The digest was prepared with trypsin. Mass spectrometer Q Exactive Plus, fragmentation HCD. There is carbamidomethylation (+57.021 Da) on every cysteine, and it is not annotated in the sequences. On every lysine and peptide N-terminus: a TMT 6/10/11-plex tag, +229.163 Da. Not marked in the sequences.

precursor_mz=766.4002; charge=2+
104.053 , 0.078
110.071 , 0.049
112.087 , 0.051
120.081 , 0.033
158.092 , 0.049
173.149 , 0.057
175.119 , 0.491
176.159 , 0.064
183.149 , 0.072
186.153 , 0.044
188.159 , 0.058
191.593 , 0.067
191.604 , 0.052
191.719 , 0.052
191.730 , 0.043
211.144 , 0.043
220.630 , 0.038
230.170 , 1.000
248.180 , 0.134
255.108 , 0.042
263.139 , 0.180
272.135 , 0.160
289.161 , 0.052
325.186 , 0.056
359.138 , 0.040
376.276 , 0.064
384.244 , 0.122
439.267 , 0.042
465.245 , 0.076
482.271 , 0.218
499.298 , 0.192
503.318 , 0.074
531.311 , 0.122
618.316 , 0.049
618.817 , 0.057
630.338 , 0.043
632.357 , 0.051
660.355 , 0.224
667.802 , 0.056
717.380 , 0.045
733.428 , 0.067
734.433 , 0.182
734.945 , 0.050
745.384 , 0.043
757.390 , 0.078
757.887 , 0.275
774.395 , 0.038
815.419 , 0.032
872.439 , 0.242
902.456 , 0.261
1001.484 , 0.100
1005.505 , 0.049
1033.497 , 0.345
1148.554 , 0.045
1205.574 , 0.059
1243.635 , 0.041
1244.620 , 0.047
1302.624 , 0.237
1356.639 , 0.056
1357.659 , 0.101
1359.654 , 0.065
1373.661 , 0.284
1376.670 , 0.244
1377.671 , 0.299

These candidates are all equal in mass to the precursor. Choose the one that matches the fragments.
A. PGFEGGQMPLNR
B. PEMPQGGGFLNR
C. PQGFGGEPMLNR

Candidate A: PGFEGGQMPLNR. The b and y ions that match come to 17 for A, 5 for B and 7 for C.

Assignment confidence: confident
Fragment matches:
175.119 → y1
289.161 → y2
499.298 → y4
630.338 → y5
815.419 → y7
872.439 → y8
1001.484 → y9
1148.554 → y10
1205.574 → y11
384.244 → b2
531.311 → b3
660.355 → b4
717.380 → b5
774.395 → b6
902.456 → b7
1033.497 → b8
1243.635 → b10
158.092 → y1-NH3
272.135 → y2-NH3
482.271 → y4-NH3
503.318 → a3
632.357 → a4
1005.505 → a8
757.390 → parent-H2O(2+)
757.887 → parent-NH3(2+)
183.149 → internal-PL-CO
211.144 → internal-PL
325.186 → internal-PLN
104.053 → imm. M
112.087 → imm. R-NH3
120.081 → imm. F
230.170 → cleaved tag